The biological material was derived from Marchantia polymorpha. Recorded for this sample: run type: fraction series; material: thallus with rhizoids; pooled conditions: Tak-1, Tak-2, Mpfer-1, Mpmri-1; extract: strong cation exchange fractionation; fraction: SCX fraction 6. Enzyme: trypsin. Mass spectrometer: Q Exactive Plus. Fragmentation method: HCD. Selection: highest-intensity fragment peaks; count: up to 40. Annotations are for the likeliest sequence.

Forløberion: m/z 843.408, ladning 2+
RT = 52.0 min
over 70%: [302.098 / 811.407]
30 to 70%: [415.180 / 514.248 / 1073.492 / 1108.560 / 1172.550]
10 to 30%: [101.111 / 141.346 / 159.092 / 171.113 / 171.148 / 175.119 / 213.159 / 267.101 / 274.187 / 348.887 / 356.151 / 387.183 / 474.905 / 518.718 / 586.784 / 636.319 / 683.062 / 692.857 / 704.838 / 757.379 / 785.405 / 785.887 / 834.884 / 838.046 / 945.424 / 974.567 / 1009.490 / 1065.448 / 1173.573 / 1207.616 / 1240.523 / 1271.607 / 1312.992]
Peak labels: y1 +R at 175.119, y6 at 785.405, y7 +C(cam) at 945.424, y8 +Q at 1073.492, y9 +V at 1172.550, y9++ at 586.784, y10++ +V at 636.319, y11++ +I at 692.857, y12++ +E at 757.379, y13++ +G at 785.887, b3 +DGE at 302.098, b4 +I at 415.180, b5 +V at 514.248, y8-CH4SO at 1009.490, y9-CH4SO at 1108.560, a4 at 387.183, precursor-CH4SO++ at 811.407, precursor-NH3++ at 834.884, int(IV) at 213.159
Leading candidate: DGEIVVQC(cam)HNM(ox)VLR
Confidence in the match: 99%
Other contenders: none
Monoisotopic mass: 1684.8025 Da | Bond coverage: 9 of 13 | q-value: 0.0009 | Protein: CMP/dCMP-type deaminase domain-containing protein (AXG93_3472s1170, A0A176WQ98) | Location: 60-73 | Organism: Marchantia polymorpha | Neutral mass: 1684.801 Da | Stretches of unproven order: H9-L13